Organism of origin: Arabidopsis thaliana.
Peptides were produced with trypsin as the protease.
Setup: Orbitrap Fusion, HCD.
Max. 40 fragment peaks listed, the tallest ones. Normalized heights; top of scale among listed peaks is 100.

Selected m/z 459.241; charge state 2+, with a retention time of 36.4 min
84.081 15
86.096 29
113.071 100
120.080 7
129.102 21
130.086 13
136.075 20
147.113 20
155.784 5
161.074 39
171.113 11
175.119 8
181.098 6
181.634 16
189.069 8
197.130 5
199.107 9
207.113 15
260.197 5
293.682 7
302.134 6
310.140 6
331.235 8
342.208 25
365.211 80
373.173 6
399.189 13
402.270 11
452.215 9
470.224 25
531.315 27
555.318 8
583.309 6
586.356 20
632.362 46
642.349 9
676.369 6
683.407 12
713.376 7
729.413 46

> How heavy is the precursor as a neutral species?
In daltons, 916.467, from (m/z − 1.00728) × 2.

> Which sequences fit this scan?
GMPTEAALK
P(correct): 0.99

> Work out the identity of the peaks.
365.21 is y7++ | 632.36 is y6 | 729.41 is y7 | 161.07 is a2 | 86.10 is imm(L/I) | 531.32 is y5 | 470.22 is internal-PTEAA | 129.10 is y1-H2O | 147.11 is y1 | 84.08 is imm(K-NH3) | 130.09 is y1-NH3 | 399.19 is internal-PTEA | 402.27 is y4 | 171.11 is internal-PT-CO | 199.11 is internal-PT | 189.07 is b2 | 331.24 is y3 | 181.10 is internal-PT-H2O | 583.31 is internal-PTEAAL | 302.13 is internal-TEA | 373.17 is internal-TEAA | 260.20 is y2

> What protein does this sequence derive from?
Calcium-transporting ATPase 1, endoplasmic reticulum-type (ECA1, P92939), residues 463 to 471 (not unique: other genes encoding it, 6).

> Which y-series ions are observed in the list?
y1, y2, y3, y4, y5, y6 and y7.

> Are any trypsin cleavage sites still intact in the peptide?
No, none.

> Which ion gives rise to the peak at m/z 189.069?
What appears at m/z 189.069 is b2, namely the first 2 residues (GM), charge 1+.